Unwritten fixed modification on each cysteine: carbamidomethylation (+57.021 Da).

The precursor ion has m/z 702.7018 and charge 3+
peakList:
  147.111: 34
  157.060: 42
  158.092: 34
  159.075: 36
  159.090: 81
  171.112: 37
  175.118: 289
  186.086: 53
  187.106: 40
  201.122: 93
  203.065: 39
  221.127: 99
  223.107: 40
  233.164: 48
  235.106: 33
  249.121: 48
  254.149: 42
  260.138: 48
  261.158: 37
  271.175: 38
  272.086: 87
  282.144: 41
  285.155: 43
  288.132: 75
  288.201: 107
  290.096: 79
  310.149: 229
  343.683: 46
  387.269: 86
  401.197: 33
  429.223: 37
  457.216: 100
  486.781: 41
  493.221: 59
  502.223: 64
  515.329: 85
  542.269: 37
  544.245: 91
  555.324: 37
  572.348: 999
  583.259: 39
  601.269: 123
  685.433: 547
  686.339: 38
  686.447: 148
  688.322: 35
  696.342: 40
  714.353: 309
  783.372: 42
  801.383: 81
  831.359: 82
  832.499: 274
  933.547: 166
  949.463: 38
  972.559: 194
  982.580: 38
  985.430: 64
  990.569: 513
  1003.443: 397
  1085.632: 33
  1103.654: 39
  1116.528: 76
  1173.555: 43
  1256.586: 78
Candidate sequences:
#1 TAHFSGISSDIGTFLGQVLR (confidence 99%)
Mods: none | Elemental formula: C94H148N26O29 | Mass error: -3.3 ppm | Explained intensity: 87% | Cleavages seen: 16 of 19 | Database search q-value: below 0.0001
Identified fragments:
y(1)-NH3: 158.092
int GT: 159.075
int GI: 171.112
y(1): 175.118
int GQ: 186.086
int IS: 201.122
int SD: 203.065
int TF-CO: 221.127
int FL-CO: 233.164
int FS: 235.106
int TF: 249.121
int FL: 261.158
y(2)-NH3: 271.175
int SSD-H2O: 272.086
int GQV: 285.155
y(2): 288.201
int SSD: 290.096
b(3): 310.149
y(3): 387.269
b(8)++: 401.197
a(4): 429.223
b(4): 457.216
y(9)-H2O++: 486.781
b(10)-H2O++: 493.221
b(10)++: 502.223
y(4): 515.329
b(5): 544.245
y(5)-NH3: 555.324
y(5): 572.348
b(6)-H2O: 583.259
b(6): 601.269
y(6): 685.433
b(7)-H2O: 696.342
b(7): 714.353
b(8)-H2O: 783.372
b(8): 801.383
y(7): 832.499
y(8): 933.547
y(9)-H2O: 972.559
b(10)-H2O: 985.430
y(9): 990.569
b(10): 1003.443
y(10)-H2O: 1085.632
y(10): 1103.654
b(11): 1116.528
b(12): 1173.555
b(13)-H2O: 1256.586

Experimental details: The biological source of the sample is Phaeodactylum tricornutum. Conditions of this sample: material: cells. The digestion used trypsin. The spectra were recorded on Q Exactive Plus.